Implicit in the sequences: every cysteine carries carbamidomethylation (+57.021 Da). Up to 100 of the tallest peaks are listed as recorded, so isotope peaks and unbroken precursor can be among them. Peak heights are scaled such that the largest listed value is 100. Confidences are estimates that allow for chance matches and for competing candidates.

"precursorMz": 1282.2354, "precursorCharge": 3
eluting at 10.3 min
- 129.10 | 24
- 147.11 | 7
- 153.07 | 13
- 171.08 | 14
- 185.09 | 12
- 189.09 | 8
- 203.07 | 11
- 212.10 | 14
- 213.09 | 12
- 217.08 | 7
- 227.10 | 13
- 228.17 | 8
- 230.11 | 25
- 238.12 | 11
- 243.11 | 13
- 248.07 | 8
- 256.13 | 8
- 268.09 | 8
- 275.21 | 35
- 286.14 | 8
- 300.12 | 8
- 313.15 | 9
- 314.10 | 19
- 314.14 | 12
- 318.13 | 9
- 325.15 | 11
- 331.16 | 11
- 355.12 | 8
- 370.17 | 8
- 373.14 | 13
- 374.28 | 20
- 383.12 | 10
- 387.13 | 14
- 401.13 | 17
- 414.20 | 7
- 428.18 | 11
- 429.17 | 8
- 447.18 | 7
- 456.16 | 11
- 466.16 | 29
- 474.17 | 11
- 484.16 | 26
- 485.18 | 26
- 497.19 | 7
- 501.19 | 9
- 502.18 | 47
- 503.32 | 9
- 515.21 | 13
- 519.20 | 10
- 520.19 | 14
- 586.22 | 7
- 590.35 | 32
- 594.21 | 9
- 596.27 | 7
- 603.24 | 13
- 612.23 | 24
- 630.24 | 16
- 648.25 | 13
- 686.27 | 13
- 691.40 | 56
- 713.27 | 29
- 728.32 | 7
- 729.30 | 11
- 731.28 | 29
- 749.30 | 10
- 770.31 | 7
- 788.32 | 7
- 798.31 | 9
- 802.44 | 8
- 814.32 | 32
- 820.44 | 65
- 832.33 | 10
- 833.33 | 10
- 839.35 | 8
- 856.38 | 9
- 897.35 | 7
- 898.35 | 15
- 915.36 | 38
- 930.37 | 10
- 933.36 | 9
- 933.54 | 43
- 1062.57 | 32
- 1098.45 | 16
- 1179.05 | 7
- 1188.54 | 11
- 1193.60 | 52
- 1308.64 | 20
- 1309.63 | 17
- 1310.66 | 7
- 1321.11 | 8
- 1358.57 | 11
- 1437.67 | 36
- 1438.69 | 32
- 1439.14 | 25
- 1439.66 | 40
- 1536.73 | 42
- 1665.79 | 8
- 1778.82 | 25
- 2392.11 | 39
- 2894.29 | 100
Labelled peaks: 129.10 = y1-18, 147.11 = y1, 185.09 = int PS, 189.09 = a2, 203.07 = int SD, 212.10 = int TQ-18, 217.08 = b2, 227.10 = int PE, 228.17 = int VK, 230.11 = int TQ, 238.12 = int PSA-18, 243.11 = int NQ, 248.07 = int SC, 256.13 = int PSA, 275.21 = y2, 286.14 = int TPS, 300.12 = int ETS-18, 313.15 = int TQT-18, 314.10 = b3-18, 314.14 = int PES, 318.13 = int ETS, 331.16 = int TQT, 374.28 = y3, 387.13 = int CPE, 401.13 = b4-18, 428.18 = int PESN, 502.18 = b5-18, 503.32 = y4, 520.19 = b5, 590.35 = y5, 630.24 = b6-18, 648.25 = b6, 691.40 = y6, 731.28 = b7-18, 749.30 = b7, 802.44 = y7-18, 820.44 = y7, 832.33 = b8-18, 833.33 = b8-17, 933.54 = y8, 1062.57 = y9, 1193.60 = y10, 1308.64 = y11, 1437.67 = y12, 1439.14 = y26-17(2+), 1536.73 = y13, 1778.82 = y15, 2392.11 = y21, 2894.29 = y26
Ranked matches: {"ESDSTQTTTPSASCPESNSVNQVEDMEIETSEVKK": "99%"}
Error: +1.5 ppm
Explained intensity: 61%
Stretches of unproven order: E1-S2, D3-T5, P10-C14, P15-V20, N21-Q22

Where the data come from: Proteins were digested with trypsin. Instrument for these spectra: Orbitrap Fusion Lumos.